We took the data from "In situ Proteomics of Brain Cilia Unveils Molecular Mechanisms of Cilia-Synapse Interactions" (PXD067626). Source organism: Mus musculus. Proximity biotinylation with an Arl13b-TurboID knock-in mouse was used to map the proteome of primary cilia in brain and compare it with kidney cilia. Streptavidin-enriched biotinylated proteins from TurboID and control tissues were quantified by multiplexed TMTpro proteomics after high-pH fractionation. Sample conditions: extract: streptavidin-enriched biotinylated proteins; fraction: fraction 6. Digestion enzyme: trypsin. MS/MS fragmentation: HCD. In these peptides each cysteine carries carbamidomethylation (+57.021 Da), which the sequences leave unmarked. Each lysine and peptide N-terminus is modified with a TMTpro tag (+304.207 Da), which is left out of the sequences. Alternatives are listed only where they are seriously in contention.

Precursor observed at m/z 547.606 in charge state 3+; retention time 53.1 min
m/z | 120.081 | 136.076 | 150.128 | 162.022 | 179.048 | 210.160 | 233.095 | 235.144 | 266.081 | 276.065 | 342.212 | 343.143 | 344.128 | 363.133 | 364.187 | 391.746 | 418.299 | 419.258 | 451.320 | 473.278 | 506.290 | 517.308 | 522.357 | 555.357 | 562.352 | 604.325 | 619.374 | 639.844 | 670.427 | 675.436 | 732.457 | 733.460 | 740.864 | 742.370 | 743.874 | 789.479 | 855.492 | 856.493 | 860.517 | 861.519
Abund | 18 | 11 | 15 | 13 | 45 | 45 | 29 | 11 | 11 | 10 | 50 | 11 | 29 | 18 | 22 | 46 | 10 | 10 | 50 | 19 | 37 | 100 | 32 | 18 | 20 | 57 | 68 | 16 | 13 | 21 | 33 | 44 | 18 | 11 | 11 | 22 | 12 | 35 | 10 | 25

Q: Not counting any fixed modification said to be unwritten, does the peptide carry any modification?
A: No, none to report.

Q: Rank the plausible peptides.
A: LHQVYFDAPSC
Chance of being right: 99%

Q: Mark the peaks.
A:
b7^2: 604.33
b3^2: 342.21
b4^2: 391.75
y1: 179.05
b5^2: 473.28
y3: 363.13
immonium F: 120.08
b2: 555.36
b8^2: 639.84
y2: 266.08
immonium Y: 136.08
b1: 418.30